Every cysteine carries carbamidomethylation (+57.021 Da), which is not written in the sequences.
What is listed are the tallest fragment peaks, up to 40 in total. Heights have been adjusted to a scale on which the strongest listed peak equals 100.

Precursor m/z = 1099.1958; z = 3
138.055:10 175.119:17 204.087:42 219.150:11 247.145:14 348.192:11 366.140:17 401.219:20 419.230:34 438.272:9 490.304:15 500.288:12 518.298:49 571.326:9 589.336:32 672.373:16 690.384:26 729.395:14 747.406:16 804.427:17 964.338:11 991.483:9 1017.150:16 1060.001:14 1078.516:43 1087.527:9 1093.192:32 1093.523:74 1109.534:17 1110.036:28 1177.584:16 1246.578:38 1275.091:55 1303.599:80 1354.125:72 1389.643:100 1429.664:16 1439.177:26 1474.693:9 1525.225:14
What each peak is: 175.119: y1 +R | 991.483: y8 | 1078.516: y9 +S | 1177.584: y10 +V | 1246.578: y21²⁺ | 1275.091: y22²⁺ +G | 1303.599: y23²⁺ +G | 1389.643: y25²⁺ +AT | 1439.177: y26²⁺ +V | 1474.693: y27²⁺ +A | 1525.225: y28²⁺ +T | 1017.150: y28³⁺ | 247.145: b2 +FV | 348.192: b3 +T | 419.230: b4 +A | 518.298: b5 +V | 589.336: b6 +A | 690.384: b7 +T | 747.406: b8 +G | 804.427: b9 +G | 1060.001: b20²⁺ | 1109.534: b21²⁺ +V | 1354.125: b25²⁺ | 401.219: b4-H2O | 500.288: b5-H2O | 571.326: b6-H2O | 672.373: b7-H2O | 729.395: b8-H2O | 219.150: a2 | 490.304: a5 | 1093.192: precursor-H2O³⁺ | 1093.523: precursor-NH3³⁺ | 1110.036: b21²⁺ iso1
Putative IDs:
  FVTAVATGGPDNQVHFEGYQVSNQCMALVR (90%)
Mods: only the fixed ones; Theoretical neutral mass: 3294.5550 Da; Precursor mass error: +3.2 ppm; Explained intensity: 89%; Bonds covered: 13 of 29; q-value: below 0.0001

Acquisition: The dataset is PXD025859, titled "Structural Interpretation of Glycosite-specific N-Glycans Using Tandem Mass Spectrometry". Recorded for this sample: organism: Mus musculus; material: brain; treatment: untreated; extract: MAX glycopeptide enrichment. Digest: trypsin. Instrument: Orbitrap Fusion Lumos, HCD.